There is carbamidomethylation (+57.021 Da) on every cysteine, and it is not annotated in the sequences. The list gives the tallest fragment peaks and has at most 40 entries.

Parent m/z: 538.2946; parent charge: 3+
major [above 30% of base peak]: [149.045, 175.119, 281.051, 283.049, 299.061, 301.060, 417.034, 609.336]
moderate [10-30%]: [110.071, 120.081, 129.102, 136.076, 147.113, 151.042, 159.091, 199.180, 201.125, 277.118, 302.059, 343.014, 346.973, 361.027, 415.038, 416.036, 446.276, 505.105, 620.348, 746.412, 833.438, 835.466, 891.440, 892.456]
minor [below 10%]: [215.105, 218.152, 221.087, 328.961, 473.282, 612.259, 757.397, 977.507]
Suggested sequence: IAMHPQVNIYSLAR, 65%
Precursor neutral mass: 1611.862 Da
Interpreted peaks:
175.12 y1
446.28 y4
609.34 y5
891.44 b8
110.07 imm. H
136.08 imm. Y

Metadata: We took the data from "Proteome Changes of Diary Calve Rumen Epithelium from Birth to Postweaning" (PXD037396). Organism: Bos taurus. Recorded for this sample: strain: Holstein; material: rumen epithelium. Digestion was done with trypsin. The fragmentation method was HCD, and the measurements were made on Q Exactive HF.